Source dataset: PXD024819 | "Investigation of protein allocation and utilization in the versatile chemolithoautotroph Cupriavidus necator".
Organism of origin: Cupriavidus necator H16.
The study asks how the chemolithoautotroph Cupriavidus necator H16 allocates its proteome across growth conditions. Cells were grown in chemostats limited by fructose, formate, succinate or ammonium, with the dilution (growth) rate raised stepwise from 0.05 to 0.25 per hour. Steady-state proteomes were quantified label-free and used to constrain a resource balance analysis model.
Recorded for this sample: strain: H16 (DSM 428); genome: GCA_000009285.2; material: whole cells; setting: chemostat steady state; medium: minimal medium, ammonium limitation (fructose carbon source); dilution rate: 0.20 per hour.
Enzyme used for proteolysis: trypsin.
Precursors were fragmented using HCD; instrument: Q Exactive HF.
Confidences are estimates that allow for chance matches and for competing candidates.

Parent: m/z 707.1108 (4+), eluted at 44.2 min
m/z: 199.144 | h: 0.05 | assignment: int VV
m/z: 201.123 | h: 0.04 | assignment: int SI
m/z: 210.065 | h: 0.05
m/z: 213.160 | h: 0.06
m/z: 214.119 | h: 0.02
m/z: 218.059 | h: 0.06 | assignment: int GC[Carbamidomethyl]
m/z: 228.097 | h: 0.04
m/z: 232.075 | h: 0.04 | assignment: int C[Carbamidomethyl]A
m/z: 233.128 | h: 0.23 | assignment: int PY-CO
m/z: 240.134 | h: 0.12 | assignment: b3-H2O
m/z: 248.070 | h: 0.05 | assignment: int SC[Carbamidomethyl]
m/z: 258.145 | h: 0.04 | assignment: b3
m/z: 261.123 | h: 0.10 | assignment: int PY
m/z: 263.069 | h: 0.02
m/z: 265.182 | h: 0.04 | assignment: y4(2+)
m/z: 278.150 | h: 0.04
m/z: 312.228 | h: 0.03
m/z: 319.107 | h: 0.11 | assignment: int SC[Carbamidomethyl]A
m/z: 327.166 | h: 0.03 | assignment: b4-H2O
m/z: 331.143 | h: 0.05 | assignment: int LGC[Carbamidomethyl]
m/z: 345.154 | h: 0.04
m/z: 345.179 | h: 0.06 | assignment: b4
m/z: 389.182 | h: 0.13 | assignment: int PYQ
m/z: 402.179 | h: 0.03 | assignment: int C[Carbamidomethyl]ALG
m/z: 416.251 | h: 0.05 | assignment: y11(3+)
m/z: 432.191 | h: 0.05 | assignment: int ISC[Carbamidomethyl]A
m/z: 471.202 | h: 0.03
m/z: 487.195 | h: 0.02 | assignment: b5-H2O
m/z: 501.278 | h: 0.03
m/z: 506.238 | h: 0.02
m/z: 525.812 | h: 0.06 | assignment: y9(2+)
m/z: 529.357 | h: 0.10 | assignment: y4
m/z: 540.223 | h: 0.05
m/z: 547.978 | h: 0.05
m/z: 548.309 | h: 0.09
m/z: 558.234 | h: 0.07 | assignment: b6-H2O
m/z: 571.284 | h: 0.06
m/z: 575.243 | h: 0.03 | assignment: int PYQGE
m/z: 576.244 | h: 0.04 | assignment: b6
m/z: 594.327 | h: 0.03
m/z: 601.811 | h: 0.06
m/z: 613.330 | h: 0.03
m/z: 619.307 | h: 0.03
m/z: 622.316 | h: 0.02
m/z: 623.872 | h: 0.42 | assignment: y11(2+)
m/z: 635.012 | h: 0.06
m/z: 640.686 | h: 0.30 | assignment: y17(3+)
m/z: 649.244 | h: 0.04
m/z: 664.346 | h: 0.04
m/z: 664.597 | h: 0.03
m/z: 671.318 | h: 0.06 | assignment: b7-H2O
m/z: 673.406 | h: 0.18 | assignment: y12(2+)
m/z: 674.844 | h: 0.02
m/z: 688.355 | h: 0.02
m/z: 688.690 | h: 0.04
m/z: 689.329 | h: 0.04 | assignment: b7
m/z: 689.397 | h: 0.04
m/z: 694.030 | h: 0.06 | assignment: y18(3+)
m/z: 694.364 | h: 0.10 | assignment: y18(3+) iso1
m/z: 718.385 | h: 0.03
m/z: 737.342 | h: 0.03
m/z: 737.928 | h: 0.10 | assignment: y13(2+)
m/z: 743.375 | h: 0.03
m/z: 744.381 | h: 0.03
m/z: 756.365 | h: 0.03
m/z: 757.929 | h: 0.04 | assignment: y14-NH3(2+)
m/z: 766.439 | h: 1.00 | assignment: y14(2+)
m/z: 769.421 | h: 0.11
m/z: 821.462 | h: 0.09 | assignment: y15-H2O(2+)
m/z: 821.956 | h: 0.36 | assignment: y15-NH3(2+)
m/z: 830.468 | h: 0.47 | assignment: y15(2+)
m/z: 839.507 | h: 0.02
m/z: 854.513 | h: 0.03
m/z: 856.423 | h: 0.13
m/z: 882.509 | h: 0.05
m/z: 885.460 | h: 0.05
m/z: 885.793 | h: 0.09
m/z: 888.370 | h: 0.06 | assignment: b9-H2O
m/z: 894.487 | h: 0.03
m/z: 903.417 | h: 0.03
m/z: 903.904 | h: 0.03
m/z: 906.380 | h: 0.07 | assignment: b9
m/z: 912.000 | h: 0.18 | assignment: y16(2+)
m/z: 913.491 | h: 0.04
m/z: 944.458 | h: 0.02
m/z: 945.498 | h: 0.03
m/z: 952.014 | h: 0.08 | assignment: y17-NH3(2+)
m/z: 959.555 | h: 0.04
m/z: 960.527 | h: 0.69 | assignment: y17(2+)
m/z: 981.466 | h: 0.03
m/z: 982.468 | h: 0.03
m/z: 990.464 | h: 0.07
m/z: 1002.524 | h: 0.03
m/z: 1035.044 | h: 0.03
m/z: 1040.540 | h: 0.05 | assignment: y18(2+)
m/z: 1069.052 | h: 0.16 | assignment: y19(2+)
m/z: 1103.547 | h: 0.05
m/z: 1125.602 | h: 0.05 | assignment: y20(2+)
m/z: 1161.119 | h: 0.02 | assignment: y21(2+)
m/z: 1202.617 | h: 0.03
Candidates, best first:
  GSISC[Carbamidomethyl]ALGC[Carbamidomethyl]PYQGEVPVHAVVDVVRR, 0.99
Chemical formula: C121H197N37O37S2
Calculated monoisotopic mass: 2824.4113 Da
Share of listed intensity explained: 74%
Bond coverage: 15 of 25
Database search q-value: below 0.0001
Taxon: Cupriavidus necator
Order not fixed by the main ion series: G1-I3, P16-V17, H18-D22, V23-R26